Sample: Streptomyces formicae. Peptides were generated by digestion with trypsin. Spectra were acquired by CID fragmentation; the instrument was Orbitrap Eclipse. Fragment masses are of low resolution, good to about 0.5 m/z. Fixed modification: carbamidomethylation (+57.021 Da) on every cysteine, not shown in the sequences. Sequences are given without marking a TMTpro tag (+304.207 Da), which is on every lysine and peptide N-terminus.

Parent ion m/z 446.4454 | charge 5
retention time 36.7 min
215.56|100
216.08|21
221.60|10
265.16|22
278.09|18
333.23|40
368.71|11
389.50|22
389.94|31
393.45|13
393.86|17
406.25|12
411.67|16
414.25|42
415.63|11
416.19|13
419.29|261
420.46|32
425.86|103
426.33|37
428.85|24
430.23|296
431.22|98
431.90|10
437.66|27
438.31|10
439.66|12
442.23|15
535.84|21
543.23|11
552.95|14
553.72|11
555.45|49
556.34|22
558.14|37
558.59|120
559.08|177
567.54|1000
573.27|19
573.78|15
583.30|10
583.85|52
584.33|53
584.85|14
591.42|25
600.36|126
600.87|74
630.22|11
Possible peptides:
#1 HLPQEQSQRPGHVPSAR (prob. 0.25)
Assigned peaks: 567.54 (b12^3+) | 430.23 (y4) | 559.08 (y15^3+) | 600.36 (b13^3+) | 215.56 (y4^2+) | 431.22 (y4 13C) | 555.45 (b2) | 414.25 (a1) | 333.23 (y3) | 556.34 (b2 13C)